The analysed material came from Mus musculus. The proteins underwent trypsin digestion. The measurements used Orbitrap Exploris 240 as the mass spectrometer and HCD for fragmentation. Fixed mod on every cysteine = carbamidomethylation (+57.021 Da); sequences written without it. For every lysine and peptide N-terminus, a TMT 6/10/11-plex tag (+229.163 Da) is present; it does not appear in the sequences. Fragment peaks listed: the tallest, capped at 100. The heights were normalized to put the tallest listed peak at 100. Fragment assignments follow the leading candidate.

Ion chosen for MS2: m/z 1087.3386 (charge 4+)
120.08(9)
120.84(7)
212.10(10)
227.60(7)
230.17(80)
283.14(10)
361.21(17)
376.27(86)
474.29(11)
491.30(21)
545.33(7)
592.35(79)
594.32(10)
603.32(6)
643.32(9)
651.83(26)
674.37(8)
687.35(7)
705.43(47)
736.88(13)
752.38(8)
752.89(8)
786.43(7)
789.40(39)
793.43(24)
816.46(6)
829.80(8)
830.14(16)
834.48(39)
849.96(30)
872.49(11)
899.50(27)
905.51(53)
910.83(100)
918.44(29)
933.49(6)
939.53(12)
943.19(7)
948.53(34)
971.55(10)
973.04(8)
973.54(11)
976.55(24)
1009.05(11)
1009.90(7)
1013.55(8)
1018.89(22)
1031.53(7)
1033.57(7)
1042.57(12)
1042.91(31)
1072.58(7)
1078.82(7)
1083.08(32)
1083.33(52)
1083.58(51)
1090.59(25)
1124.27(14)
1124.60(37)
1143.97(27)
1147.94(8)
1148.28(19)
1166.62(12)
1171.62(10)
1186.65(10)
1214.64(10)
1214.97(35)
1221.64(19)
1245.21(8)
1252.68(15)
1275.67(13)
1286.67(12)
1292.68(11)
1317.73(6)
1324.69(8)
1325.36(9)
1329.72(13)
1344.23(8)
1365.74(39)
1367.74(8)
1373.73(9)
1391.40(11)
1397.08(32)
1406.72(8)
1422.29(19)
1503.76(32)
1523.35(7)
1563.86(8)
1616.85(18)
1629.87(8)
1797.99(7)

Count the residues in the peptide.
Length: 33 residues.

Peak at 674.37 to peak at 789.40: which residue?
The distance between the peaks is 115.03, which fits the residue mass of aspartate (D), 115.03.

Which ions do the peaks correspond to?
y1 (376.27); y2 (491.30); y3 (592.35); y4 (705.43); y5 (834.48); y6 (905.51); y7 (976.55); y8 (1090.59); y9 (1221.64); y10 (1292.68); y11 (1406.72); y12 (1503.76); y12^2+ (752.38); y13 (1616.85); y28^3+ (1186.65); b1 (361.21); b2 (474.29); b3 (545.33); b4 (674.37); b5 (789.40); b6 (918.44); b7 (1031.53); b8^2+ (594.32); b9^2+ (651.83); b10^2+ (687.35); b11^2+ (736.88); b12^2+ (793.43); b13^2+ (849.96); b14 (1797.99); b14^2+ (899.50); b15^2+ (973.04); b18^3+ (829.80); b19^3+ (872.49); b20^2+ (1365.74); b20^3+ (910.83); b21^2+ (1422.29); b21^3+ (948.53); b23^3+ (1018.89); b24^3+ (1042.57); b26^3+ (1124.27); b27^3+ (1147.94); b28^3+ (1171.62); b29^3+ (1214.64); y5-H2O (816.46); y8-H2O (1072.58); b9-NH3^2+ (643.32); precursor-NH3^4+ (1083.08); internal PN (212.10); internal PNA (283.14); imm(F) (120.08); cleaved tag (230.17); y12^2+ 13C (752.89); b18^3+ 13C (830.14); b15^2+ 13C (973.54); b24^3+ 13C (1042.91); precursor-NH3^4+ 13C (1083.33); precursor-NH3^4+ 13C2 (1083.58); b26^3+ 13C (1124.60); b27^3+ 13C (1148.28); b29^3+ 13C (1214.97)

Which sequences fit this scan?
#1 MLAEDELRDAVLLVFANKQDLPNAMNAAEITDK, 99%

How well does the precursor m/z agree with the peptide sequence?
The computed m/z is 1087.3390; the error is therefore -0.4 ppm.